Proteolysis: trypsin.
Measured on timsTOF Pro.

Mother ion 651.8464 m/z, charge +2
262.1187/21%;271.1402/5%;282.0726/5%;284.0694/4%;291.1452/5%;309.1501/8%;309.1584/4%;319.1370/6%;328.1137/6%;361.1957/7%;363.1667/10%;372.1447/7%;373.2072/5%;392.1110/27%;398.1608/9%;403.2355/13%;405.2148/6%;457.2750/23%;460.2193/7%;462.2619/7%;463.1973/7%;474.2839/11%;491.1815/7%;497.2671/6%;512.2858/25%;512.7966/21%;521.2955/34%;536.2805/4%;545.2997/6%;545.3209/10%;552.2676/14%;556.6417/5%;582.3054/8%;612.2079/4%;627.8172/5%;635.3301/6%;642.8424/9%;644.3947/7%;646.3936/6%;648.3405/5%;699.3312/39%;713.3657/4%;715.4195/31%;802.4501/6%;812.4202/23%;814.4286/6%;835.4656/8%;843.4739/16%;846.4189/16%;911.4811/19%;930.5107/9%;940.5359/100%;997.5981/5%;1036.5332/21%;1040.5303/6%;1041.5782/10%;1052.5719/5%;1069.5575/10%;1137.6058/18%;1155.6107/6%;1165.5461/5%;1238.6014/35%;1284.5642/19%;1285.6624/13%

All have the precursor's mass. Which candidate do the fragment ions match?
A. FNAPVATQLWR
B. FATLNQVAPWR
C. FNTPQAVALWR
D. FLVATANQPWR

Pick C, FNTPQAVALWR.

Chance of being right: 90%
Annotated peaks:
262.1187,b2
361.1957,y2
363.1667,b3
460.2193,b4
462.2619,y8-NH3^2+
474.2839,y3
512.2858,y9-H2O^2+
521.2955,y9^2+
545.3209,y4
642.8424,p-H2O^2+
644.3947,y5
715.4195,y6
843.4739,y7
940.5359,y8
1041.5782,y9
1137.6058,y10-H2O
1155.6107,y10